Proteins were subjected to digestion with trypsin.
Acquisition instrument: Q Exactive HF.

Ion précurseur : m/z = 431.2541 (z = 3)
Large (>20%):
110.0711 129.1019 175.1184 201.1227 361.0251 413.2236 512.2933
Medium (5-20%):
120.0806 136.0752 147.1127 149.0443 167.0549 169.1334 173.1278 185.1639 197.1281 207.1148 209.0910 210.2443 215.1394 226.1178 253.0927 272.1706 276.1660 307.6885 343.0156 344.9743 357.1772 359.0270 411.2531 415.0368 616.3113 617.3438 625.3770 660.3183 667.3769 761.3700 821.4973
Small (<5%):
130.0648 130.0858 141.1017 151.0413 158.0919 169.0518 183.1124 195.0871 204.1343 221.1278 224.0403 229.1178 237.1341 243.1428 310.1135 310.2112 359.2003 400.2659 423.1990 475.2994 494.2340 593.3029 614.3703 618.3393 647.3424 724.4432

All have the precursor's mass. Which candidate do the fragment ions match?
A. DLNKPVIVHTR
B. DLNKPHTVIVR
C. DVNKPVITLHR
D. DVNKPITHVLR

The answer is A. A count of matched b and y ions gives 12 for A, 6 for B, 1 for C and 3 for D.

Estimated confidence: 0.99
Ion assignments: 110.0711 (immonium H) | 158.0919 (y1-NH3) | 175.1184 (y1) | 201.1227 (a2) | 207.1148 (y3++) | 229.1178 (b2) | 276.1660 (y2) | 310.2112 (int PVI) | 411.2531 (y7++) | 413.2236 (y3) | 475.2994 (y8++) | 512.2933 (y4) | 625.3770 (y5) | 667.3769 (b6) | 724.4432 (y6) | 821.4973 (y7)